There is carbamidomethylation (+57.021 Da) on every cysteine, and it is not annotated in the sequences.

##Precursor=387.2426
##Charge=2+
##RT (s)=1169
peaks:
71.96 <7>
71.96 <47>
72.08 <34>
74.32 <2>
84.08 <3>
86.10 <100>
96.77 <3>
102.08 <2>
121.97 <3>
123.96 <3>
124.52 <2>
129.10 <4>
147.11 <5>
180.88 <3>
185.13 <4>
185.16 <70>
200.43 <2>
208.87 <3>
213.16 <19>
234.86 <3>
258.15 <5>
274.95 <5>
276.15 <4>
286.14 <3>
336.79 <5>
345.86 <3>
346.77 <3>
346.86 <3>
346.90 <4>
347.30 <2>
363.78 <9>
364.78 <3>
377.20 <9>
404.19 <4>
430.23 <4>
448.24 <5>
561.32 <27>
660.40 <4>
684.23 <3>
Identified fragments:
  72.08 V immonium
  84.08 K-NH3 immonium
  86.10 L/I immonium
  129.10 y1-H2O
  147.11 y1
  185.13 int(LA)
  185.16 a2
  213.16 b2
  258.15 y2-H2O
  276.15 y2
  377.20 y3
  430.23 y4-H2O
  448.24 y4
  561.32 y5
  660.40 y6
Interpretation: LVLATEK
Match confidence: 99%
Runners-up: none close
Modifications: none
Molecular formula: C35H64N8O11
Calculated monoisotopic mass: 772.4695 Da
Backbone bonds with an ion: 6 of 6
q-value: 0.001
Source protein: Angiotensinogen (Agt, P01015)
Location: 79-85
Protein's organism: Rattus norvegicus
Precursor neutral mass: 772.471 Da

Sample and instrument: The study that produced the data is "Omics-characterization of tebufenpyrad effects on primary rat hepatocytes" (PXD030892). The sample derives from Rattus norvegicus. The study examines how the pesticide and mitochondrial complex I inhibitor tebufenpyrad affects liver cells using proteomics. Primary rat hepatocytes were exposed for 24 hours to tebufenpyrad or a DMSO solvent control in triplicate, and both cell lysates and culture media (secretome) were analysed. The proteins underwent trypsin digestion. The instrument used was Q Exactive.